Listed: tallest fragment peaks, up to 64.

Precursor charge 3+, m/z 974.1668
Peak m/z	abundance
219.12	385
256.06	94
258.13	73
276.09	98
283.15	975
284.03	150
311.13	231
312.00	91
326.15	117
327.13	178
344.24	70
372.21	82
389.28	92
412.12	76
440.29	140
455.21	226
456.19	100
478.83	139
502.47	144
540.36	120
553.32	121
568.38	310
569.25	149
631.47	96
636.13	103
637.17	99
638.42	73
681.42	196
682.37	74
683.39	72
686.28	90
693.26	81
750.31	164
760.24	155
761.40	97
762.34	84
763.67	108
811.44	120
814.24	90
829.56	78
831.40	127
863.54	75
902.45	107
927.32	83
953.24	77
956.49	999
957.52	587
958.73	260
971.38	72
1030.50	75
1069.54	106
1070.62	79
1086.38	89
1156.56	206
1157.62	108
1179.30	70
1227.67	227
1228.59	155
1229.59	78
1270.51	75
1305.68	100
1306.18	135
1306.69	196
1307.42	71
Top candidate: M[+15.9949]YPSAALLGTDKDSNIASIPVEELIEK (prob. 99%)
Mods: oxidation on M1
Chemical formula: C128H210N30O45S
Calculated monoisotopic mass: 2919.4787 Da
Precursor error: -0.0 ppm
Matched intensity: 52%
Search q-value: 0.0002
Observed mass: 2919.479 Da
Cleavage: one end was not made by the enzyme
Stretches of unproven order: M1-Y2, P3-L7, G9-I16, P20-V21, E23-L24, E26-K27
Peak identities: 276.09: y_2, 389.28: y_3, 631.47: y_5, 760.24: y_6, 956.49: y_8, 478.83: y_8++, 1069.54: y_9, 1156.56: y_10, 1227.67: y_11, 1086.38: y_20++, 1306.18: y_25++, 311.13: b_2, 750.31: b_7, 863.54: b_8, 258.13: y_2-H2O, 372.21: y_3-NH3, 902.45: b_9-H2O, 681.42: b_13-H2O++, 283.15: a_2, 761.40: y_6 13C, 957.52: y_8 13C, 1070.62: y_9 13C, 1157.62: y_10 13C, 1228.59: y_11 13C

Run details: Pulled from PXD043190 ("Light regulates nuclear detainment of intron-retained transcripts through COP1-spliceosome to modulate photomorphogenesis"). Sample source (organism): Arabidopsis thaliana. Conditions of this sample: genotype: DCS6 overexpression (YFP tag); treatment: immunoprecipitation bait DCS6 (YFP tag). Peptides were generated by digestion with trypsin. Instrument: Orbitrap Fusion (fragmentation by HCD). Expect fragment mass errors of up to 0.5 m/z.